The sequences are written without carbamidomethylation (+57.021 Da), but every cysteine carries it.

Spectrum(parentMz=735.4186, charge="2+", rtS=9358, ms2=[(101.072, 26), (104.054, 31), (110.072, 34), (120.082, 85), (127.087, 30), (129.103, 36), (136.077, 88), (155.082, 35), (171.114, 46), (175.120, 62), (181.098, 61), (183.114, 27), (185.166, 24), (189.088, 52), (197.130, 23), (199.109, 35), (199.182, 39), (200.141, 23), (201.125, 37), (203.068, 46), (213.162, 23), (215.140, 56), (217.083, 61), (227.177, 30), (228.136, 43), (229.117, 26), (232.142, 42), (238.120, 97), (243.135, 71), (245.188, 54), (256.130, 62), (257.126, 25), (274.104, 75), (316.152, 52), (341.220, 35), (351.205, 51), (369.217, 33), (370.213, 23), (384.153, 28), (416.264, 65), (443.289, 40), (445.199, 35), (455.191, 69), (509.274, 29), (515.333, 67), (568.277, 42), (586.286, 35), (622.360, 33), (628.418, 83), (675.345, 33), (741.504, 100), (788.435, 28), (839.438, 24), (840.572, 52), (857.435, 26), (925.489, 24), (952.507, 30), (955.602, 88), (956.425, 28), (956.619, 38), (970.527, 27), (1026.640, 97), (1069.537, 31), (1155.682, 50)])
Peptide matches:
#1 SEGAGALLTGLGPTIL, high
Modified residues: none
Chemical formula: C65H112N16O22
Theoretical neutral mass: 1468.8137 Da
Mass error: +6.1 ppm
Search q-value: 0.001
Taxon: Candida albicans
Observed mass: 1468.823 Da
Termini: one end was not made by the enzyme
Residues the ladder does not order: S1-E2, A4-L7, L8-G10, P13-T14
Peaks accounted for: 189.088 a2 | 217.083 b2 | 227.177 y2-H2O | 245.188 y2 | 274.104 b3 | 384.153 b5-H2O | 443.289 y4 | 455.191 b6-H2O | 568.277 b7-H2O | 586.286 b7 | 839.438 b10-H2O | 857.435 b10 | 952.507 b11-H2O | 970.527 b11

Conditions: The sample was taken from Candida albicans. Experimental condition: material: isolated mitochondria; extract: FASP trypsin digest. The peptides result from digestion with trypsin. Spectra from LTQ Orbitrap Elite, fragmentation method HCD.